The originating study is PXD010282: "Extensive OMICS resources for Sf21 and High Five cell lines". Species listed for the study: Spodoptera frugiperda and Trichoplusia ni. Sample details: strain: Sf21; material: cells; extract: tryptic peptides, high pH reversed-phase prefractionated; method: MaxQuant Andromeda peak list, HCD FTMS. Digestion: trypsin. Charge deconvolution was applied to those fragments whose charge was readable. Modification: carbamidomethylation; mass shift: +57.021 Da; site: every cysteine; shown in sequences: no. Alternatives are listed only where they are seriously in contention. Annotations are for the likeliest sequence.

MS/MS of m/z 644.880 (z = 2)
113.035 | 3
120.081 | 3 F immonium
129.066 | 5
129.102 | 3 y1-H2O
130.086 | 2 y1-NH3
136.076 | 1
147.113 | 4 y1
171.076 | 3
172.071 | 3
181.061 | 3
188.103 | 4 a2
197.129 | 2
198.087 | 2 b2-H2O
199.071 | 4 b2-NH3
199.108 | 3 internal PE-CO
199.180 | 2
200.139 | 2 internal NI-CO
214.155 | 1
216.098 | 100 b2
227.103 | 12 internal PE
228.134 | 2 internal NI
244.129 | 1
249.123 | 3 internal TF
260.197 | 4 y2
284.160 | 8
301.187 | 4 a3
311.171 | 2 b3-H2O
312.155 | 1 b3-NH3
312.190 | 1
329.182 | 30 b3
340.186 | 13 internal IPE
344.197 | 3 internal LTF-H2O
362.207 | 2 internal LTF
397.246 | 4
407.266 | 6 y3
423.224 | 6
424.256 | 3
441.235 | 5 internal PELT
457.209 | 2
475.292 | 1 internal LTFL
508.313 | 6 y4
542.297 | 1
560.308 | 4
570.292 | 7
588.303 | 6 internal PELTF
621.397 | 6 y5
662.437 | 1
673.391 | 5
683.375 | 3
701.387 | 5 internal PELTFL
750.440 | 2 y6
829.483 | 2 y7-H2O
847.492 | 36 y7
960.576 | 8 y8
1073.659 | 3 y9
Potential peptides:
- TNIIPELTFLK | 99%
PTMs: none
Explained intensity: 81%
Bond coverage: 9 of 10
Residues the ladder does not order: T1-N2